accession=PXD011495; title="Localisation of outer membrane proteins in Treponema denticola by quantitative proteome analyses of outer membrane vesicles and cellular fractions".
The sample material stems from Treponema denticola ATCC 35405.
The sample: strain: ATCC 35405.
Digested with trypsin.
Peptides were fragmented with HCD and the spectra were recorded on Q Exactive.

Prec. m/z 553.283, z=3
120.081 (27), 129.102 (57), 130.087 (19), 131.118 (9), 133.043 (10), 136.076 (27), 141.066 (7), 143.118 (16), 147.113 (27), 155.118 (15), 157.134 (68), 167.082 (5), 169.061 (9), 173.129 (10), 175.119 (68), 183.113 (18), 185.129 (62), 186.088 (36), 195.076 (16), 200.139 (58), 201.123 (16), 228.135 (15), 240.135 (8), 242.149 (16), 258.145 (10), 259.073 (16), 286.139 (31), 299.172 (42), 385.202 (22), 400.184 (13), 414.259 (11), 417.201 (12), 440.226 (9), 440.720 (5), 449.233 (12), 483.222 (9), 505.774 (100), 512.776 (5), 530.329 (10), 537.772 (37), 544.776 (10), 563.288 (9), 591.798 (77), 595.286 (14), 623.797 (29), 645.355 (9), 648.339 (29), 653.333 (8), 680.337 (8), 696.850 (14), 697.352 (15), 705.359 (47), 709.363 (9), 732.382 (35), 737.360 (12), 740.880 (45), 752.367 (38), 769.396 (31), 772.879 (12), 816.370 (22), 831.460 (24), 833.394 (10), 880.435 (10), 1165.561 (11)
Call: IANIGDIQPEEM(+15.99)RR (99%)
Modified residues: oxidation on M12
Share of listed intensity explained: 54%
Bond coverage: 8 of 13
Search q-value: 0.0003
Neutral mass: 1656.827 Da
Order taken from the database: I7-Q8, P9-R13
Matched peaks:
120.081 27 unknown
129.102 57 unknown
130.087 19 unknown
131.118 9 unknown
133.043 10 unknown
136.076 27 unknown
141.066 7 unknown
143.118 16 unknown
147.113 27 unknown
155.118 15 unknown
157.134 68 a(2)+
167.082 5 unknown
169.061 9 unknown
173.129 10 unknown
175.119 68 y(1)+
183.113 18 unknown
185.129 62 b(2)+
186.088 36 unknown
195.076 16 unknown
200.139 58 unknown
201.123 16 unknown
228.135 15 unknown
240.135 8 unknown
242.149 16 unknown
258.145 10 unknown
259.073 16 unknown
286.139 31 internal IGD
299.172 42 b(3)+
385.202 22 y(6)-CH4SO++
400.184 13 internal NIGD
414.259 11 y(3)-CH4SO+
417.201 12 y(6)++
440.226 9 unknown
440.720 5 unknown
449.233 12 unknown
483.222 9 unknown
505.774 100 y(8)-CH4SO++
512.776 5 unknown
530.329 10 unknown
537.772 37 y(8)++
544.776 10 unknown
563.288 9 y(9)-CH4SO++
591.798 77 y(10)-CH4SO++
595.286 14 y(9)++
623.797 29 y(10)++
645.355 9 unknown
648.339 29 y(11)-CH4SO++
653.333 8 unknown
680.337 8 y(11)++
696.850 14 unknown
697.352 15 unknown
705.359 47 y(12)-CH4SO++
709.363 9 unknown
732.382 35 unknown
737.360 12 y(12)++
740.880 45 y(13)-CH4SO++
752.367 38 unknown
769.396 31 y(6)-CH4SO+
772.879 12 y(13)++
816.370 22 y(6)-NH3+
831.460 24 unknown
833.394 10 y(6)+
880.435 10 unknown
1165.561 11 unknown